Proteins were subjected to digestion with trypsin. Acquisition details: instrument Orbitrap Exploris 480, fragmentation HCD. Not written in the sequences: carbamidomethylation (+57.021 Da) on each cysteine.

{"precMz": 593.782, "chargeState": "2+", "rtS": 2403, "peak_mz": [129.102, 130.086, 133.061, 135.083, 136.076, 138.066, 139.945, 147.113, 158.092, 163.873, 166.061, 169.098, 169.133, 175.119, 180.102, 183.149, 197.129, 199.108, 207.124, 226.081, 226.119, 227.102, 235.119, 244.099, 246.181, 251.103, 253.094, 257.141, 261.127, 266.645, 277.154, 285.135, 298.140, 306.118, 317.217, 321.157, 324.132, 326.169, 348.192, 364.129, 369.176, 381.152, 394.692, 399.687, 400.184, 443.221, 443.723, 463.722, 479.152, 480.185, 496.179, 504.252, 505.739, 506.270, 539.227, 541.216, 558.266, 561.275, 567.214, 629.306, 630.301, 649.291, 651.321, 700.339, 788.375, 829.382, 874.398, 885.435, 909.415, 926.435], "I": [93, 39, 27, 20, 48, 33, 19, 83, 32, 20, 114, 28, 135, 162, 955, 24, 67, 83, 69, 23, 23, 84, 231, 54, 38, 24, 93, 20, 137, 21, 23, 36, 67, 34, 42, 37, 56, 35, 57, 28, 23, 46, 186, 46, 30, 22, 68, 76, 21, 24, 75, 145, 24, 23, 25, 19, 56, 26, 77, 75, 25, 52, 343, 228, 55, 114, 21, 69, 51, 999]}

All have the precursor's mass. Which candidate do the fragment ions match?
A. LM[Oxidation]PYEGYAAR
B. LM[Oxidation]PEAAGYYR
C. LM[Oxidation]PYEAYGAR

Final answer: B, LM[Oxidation]PEAAGYYR. The counts of b and y ions that match are 5 for A, 7 for B and 5 for C.

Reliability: very high
Peaks accounted for: {"136.076": "immonium Y", "158.092": "y1-17", "175.119": "y1", "197.129": "b2-64", "261.127": "b2", "298.140": "internal PEA", "321.157": "y2-17", "369.176": "internal PEAA", "463.722": "y8^2", "558.266": "b5", "700.339": "y6", "829.382": "y7", "909.415": "y8-17", "926.435": "y8"}